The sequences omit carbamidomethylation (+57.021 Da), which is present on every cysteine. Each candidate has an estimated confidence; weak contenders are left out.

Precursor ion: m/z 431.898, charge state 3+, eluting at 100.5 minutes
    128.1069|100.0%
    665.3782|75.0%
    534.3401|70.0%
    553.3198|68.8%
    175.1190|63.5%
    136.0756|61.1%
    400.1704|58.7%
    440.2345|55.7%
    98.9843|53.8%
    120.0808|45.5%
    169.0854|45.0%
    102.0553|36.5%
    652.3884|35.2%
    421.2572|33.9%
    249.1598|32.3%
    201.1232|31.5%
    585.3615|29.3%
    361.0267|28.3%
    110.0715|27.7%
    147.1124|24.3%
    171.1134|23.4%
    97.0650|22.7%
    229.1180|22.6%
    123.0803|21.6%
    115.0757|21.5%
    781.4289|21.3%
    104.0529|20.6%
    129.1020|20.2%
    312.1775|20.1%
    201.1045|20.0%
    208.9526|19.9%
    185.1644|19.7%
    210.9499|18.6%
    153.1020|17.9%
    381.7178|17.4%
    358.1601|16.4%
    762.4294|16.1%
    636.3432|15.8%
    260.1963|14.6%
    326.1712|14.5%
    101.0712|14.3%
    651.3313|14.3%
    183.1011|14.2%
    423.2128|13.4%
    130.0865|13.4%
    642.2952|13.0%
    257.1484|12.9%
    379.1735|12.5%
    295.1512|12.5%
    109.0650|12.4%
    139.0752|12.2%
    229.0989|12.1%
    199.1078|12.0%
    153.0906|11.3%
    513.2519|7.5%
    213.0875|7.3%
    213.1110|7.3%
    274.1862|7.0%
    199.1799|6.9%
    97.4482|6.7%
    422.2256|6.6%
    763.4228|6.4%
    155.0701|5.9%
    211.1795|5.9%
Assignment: [+42.0106]-LEDLEVIQHR [fairly high]
Formula: C56H92N16O19
Explained intensity: 37%
Order taken from the database: L1-D3
Fragment annotation: 101.07 -> imm(Q), 102.06 -> imm(E), 110.07 -> imm(H), 128.11 -> a1, 175.12 -> y1, 257.15 -> a2, 295.15 -> y2-NH3, 312.18 -> y2, 358.16 -> int EDL, 400.17 -> b3, 422.23 -> y3-H2O, 423.21 -> y3-NH3, 440.23 -> y3, 513.25 -> b4, 553.32 -> y4, 642.30 -> b5, 652.39 -> y5, 763.42 -> y6-H2O, 781.43 -> y6

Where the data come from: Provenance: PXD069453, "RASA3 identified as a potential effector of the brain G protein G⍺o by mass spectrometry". The sample comes from Mus musculus. The sample: material: whole brain lysate immunoprecipitate; treatment: control IgG IP; extract: gel plug in-gel tryptic digest. Enzyme: trypsin. Tandem mass spectra were obtained on Q Exactive Plus.